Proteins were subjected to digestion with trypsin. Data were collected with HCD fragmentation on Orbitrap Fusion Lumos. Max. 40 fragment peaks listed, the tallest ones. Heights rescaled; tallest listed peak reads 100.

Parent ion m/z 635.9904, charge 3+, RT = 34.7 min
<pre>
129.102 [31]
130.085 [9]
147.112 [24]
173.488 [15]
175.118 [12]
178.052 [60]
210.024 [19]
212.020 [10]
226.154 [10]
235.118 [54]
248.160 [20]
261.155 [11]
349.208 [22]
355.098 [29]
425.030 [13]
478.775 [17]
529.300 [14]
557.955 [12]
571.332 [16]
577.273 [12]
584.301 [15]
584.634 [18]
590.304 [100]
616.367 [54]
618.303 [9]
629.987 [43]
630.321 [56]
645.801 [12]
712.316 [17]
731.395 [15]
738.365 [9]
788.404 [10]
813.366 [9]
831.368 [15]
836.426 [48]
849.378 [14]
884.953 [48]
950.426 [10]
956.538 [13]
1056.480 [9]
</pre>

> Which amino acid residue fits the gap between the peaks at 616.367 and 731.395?
Between the peaks lies a gap of 115.028, matching aspartate (D), for which the residue mass is 115.027.

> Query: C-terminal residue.
Lysine [K].

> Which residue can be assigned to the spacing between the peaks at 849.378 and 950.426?
The residue mass of threonine (T) is 101.048, which matches the gap of 101.048.

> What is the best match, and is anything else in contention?
HPPVESSDTPKDPAVTTK - almost certain, 99%

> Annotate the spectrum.
590.304 y17³⁺; 630.321 y12²⁺; 616.367 y6; 235.118 b2; 836.426 y16²⁺; 884.953 y17²⁺; 629.987 prec-H2O³⁺; 129.102 y1-H2O; 147.112 y1; 349.208 y3; 248.160 y2; 478.775 y9²⁺; 731.395 y7; 831.368 b8-H2O; 849.378 b8; 529.300 y10²⁺; 956.538 y9; 645.801 b12²⁺; 557.955 y16³⁺; 226.154 int(PK); 950.426 b9; 130.085 y1-NH3; 738.365 y14²⁺